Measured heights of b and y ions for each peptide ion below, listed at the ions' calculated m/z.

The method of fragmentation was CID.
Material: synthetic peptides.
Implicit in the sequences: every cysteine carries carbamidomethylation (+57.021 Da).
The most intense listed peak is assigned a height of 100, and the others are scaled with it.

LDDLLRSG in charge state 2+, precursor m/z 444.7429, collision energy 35
[775.394,20] = y7
[726.414,28] = b6
[660.367,100] = y6
[570.313,16] = b5
[545.341,27] = y5
[457.229,17] = b4
[432.257,82] = y4
[407.227,15] = b7++
[363.711,7] = b6++
[344.145,43] = b3
[330.687,1] = y6++
[319.172,48] = y3
[229.118,54] = b2
[163.071,9] = y2

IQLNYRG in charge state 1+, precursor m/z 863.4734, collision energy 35
[788.441,100] = b6
[750.389,8] = y6
[632.340,27] = b5
[622.331,23] = y5
[509.247,6] = y4
[469.277,15] = b4
[395.204,10] = y3
[355.234,10] = b3
[242.150,2] = b2

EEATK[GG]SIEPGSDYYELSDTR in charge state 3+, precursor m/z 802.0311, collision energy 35
[1402.612,3] = y12
[1161.506,2] = y9
[1073.500,7] = y18++
[1064.963,4] = b18++
[1046.479,3] = y8
[1037.982,2] = y17++
[1007.450,1] = b17++
[1002.474,12] = b8
[987.458,3] = y16++
[963.934,3] = b16++
[907.392,3] = b15++
[883.416,10] = y7
[873.431,3] = b7
[866.389,4] = y15++
[766.331,15] = y13++
[761.339,2] = b13++
[720.352,10] = y6
[701.810,100] = y12++
[673.315,4] = b5
[591.310,8] = y5
[478.226,8] = y4
[391.194,3] = y3
[276.167,6] = y2

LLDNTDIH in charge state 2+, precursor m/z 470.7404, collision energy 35
[827.389,5] = y7
[714.305,100] = y6
[672.320,13] = b6
[599.278,10] = y5
[557.293,2] = b5
[485.235,5] = y4
[456.245,3] = b4
[414.198,6] = y7++
[384.188,6] = y3
[357.656,1] = y6++
[342.202,8] = b3
[300.143,9] = y5++
[269.161,14] = y2
[227.175,31] = b2
[156.077,3] = y1

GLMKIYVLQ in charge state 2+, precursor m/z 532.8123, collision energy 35
[918.548,100] = b8
[894.512,6] = y7
[805.464,46] = b7
[763.471,2] = y6
[706.396,35] = b6
[635.376,4] = y5
[543.332,16] = b5
[522.292,10] = y4
[504.302,13] = y8++
[459.778,63] = b8++
[447.760,5] = y7++
[430.248,23] = b4
[403.236,2] = b7++
[359.229,16] = y3
[302.153,4] = b3
[260.160,22] = y2
[215.628,3] = b4++
[171.113,2] = b2

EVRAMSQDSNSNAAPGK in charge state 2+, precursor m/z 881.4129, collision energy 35
[1615.713,2] = b16
[1461.639,100] = b14
[1390.602,14] = b13
[1377.606,2] = y14
[1319.564,6] = b12
[1306.569,2] = y13
[1205.521,3] = b11
[1175.529,4] = y12
[1118.490,4] = b10
[1004.447,2] = b9
[960.438,3] = y10
[917.415,29] = b8
[845.411,25] = y9
[816.892,43] = y16++
[808.360,3] = b16++
[802.388,4] = b7
[767.357,3] = y15++
[758.379,3] = y8
[731.323,2] = b14++
[695.804,7] = b13++
[674.329,2] = b6
[644.336,3] = y7
[588.268,1] = y12++
[587.297,4] = b5
[557.304,2] = y6
[443.261,2] = y5
[385.219,2] = b3
[372.224,7] = y4
[301.187,40] = y3

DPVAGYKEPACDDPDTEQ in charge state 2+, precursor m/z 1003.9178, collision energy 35
[1860.759,1] = b17
[1731.717,5] = b16
[1695.680,6] = y15
[1630.669,8] = b15
[1624.643,18] = y14
[1567.622,5] = y13
[1515.642,1] = b14
[1418.589,76] = b13
[1404.558,19] = y12
[1303.562,26] = b12
[1276.463,24] = y11
[1188.535,14] = b11
[1147.421,66] = y10
[1050.368,2] = y9
[1028.505,21] = b10
[979.331,17] = y8
[957.468,2] = b9
[946.404,15] = y17++
[930.883,100] = b17++
[897.878,10] = y16++
[866.362,27] = b16++
[860.415,70] = b8
[848.344,29] = y15++
[819.300,5] = y7
[815.838,9] = b15++
[812.825,5] = y14++
[758.325,1] = b14++
[731.372,18] = b7
[704.273,11] = y6
[702.783,1] = y12++
[603.277,33] = b6
[589.246,45] = y5
[440.214,8] = b5
[383.193,12] = b4
[377.167,2] = y3
[312.155,3] = b3

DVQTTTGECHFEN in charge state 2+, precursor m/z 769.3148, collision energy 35
[1405.569,15] = b12
[1323.527,3] = y11
[1276.526,12] = b11
[1195.468,34] = y10
[1129.458,4] = b10
[1094.421,17] = y9
[993.373,42] = y8
[992.399,8] = b9
[892.325,42] = y7
[835.304,12] = y6
[832.368,10] = b8
[711.801,18] = y12++
[706.261,24] = y5
[703.326,100] = b7
[662.267,41] = y11++
[646.304,13] = b6
[638.767,5] = b11++
[598.238,3] = y10++
[565.233,4] = b10++
[547.714,3] = y9++
[546.231,6] = y4
[545.257,3] = b5
[444.209,14] = b4
[418.156,1] = y6++
[343.161,12] = b3
[262.103,2] = y2

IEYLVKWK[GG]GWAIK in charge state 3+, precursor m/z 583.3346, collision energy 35
[1002.552,1] = y7
[817.956,27] = y12++
[816.473,1] = y6
[801.446,1] = b12++
[753.435,100] = y11++
[746.445,1] = b6
[744.904,2] = b11++
[671.903,20] = y10++
[618.350,2] = b5
[616.345,10] = b9++
[615.361,13] = y9++
[574.335,15] = y5
[565.827,13] = y8++
[519.281,4] = b4
[517.313,1] = y4
[501.780,4] = y7++
[466.766,1] = b7++
[406.197,4] = b3
[243.134,14] = b2

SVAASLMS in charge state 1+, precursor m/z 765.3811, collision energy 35
[678.349,5] = y7
[660.339,100] = b7
[579.281,12] = y6
[529.298,58] = b6
[508.244,5] = y5
[437.206,5] = y4
[416.214,5] = b5
[329.182,3] = b4

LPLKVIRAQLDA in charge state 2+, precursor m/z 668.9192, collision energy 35
[1223.747,1] = y11
[1132.756,2] = b10
[1126.694,17] = y10
[1019.672,10] = b9
[1013.610,33] = y9
[891.614,9] = b8
[885.515,77] = y8
[820.577,13] = b7
[786.447,63] = y7
[673.363,1] = y6
[624.395,100] = b11++
[612.377,82] = y11++
[566.882,50] = b10++
[563.851,21] = y10++
[551.392,22] = b5
[517.262,4] = y5
[510.340,27] = b9++
[507.309,13] = y9++
[452.323,17] = b4
[446.225,2] = y4
[443.261,2] = y8++
[410.792,3] = b7++
[324.228,9] = b3
[318.166,3] = y3
[211.144,8] = b2
[205.082,2] = y2

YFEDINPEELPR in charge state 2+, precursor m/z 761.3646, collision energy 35
[1250.558,15] = b10
[1211.590,26] = y10
[1137.474,11] = b9
[1082.548,22] = y9
[1008.431,3] = b8
[967.521,16] = y8
[879.388,1] = b7
[854.437,100] = y7
[782.336,24] = b6
[740.394,88] = y6
[679.833,3] = y11++
[668.293,32] = b5
[643.341,3] = y5
[606.299,7] = y10++
[555.209,15] = b4
[514.298,6] = y4
[440.182,6] = b3
[385.256,14] = y3
[311.139,9] = b2
[272.172,11] = y2

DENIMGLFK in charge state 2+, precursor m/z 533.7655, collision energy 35
[920.418,17] = b8
[822.454,89] = y7
[773.350,13] = b7
[708.411,27] = y6
[660.266,6] = b6
[603.244,20] = b5
[595.327,100] = y5
[476.252,13] = y8++
[472.204,47] = b4
[464.287,51] = y4
[411.731,5] = y7++
[407.265,6] = y3
[359.120,27] = b3
[294.181,27] = y2
[245.077,46] = b2
[232.647,1] = y4++

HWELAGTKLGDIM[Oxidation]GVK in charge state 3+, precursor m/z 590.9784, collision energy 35
[923.473,9] = b8
[848.455,36] = y8
[817.435,100] = y15++
[812.911,7] = b15++
[795.378,20] = b7
[763.377,11] = b14++
[735.371,56] = y7
[734.866,2] = b13++
[724.395,53] = y14++
[694.331,9] = b6
[678.349,7] = y6
[661.349,7] = b12++
[659.874,16] = y13++
[637.309,13] = b5
[604.807,20] = b11++
[603.332,4] = y12++
[567.813,7] = y11++
[566.272,7] = b4
[563.322,31] = y5
[547.293,4] = b10++
[539.302,4] = y10++
[518.782,27] = b9++
[488.778,7] = y9++
[453.188,18] = b3
[424.731,4] = y8++
[324.146,20] = b2
[303.203,2] = y3